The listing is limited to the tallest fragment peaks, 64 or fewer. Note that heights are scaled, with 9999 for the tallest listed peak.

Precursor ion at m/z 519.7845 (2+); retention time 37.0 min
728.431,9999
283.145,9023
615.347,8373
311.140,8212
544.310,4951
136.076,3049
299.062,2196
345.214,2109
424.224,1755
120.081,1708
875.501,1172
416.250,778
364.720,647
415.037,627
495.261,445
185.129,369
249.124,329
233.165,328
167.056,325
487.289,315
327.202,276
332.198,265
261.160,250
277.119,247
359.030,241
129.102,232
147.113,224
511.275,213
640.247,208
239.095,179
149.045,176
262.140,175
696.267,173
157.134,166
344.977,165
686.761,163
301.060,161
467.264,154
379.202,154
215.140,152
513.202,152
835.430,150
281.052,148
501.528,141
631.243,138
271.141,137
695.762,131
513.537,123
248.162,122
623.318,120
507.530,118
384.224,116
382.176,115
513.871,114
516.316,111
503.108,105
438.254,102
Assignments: 120.08 immonium F, 129.10 y1-H2O, 136.08 immonium Y, 147.11 y1, 157.13 internal IA-CO, 185.13 internal IA, 233.17 internal FI-CO, 248.16 y2, 261.16 internal FI, 271.14 internal AGAA, 283.15 a2, 311.14 b2, 327.20 y3-H2O, 332.20 internal FIA, 345.21 y3, 364.72 y8++, 416.25 y4, 424.22 b3, 438.25 y9++, 467.26 a4, 487.29 y5, 495.26 b4, 511.28 p-NH3++, 544.31 y6, 615.35 y7, 623.32 b6, 728.43 y8, 875.50 y9
Hits:
#1 YFIAGAAPTK - confident, 99%
Modified residues: none
Chemical formula: C50H75N11O13
Bond coverage: 9 of 9
From protein: Apolipoprotein M (APOM, O95445)
Position in protein: 48-57
Taxon: Homo sapiens
Neutral mass: 1037.554 Da
Order not fixed by the main ion series: none

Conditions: Sample source (organism): Homo sapiens. Ion dissociation was performed by HCD.